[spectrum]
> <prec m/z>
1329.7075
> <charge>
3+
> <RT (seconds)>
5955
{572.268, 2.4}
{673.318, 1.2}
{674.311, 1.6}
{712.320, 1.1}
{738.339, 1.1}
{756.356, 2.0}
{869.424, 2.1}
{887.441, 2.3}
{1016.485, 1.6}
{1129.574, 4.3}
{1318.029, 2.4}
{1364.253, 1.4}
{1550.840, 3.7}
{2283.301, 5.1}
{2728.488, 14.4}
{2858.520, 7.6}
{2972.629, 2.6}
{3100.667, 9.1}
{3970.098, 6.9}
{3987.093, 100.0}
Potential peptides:
1. GTEAAAATTIEIMPM(ox)SLPDTVILNRPFLVLIVEDTTK, probability 60%
Measured neutral mass: 3986.101 Da
Explained peaks:
572.268,b_7
673.318,b_8
756.356,b_9-H2O
887.441,b_10
1016.485,b_11
1129.574,b_12
1364.253,y_24++
1550.840,y_27++
2283.301,y_20
2858.520,y_25
3100.667,y_27
3987.093,parent

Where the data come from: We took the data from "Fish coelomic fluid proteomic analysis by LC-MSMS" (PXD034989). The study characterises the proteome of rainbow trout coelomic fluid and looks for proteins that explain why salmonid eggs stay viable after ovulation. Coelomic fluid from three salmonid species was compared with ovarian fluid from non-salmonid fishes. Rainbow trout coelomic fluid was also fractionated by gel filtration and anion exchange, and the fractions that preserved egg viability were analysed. Digestion of the proteins employed trypsin. Note that the instrument was timsTOF Pro.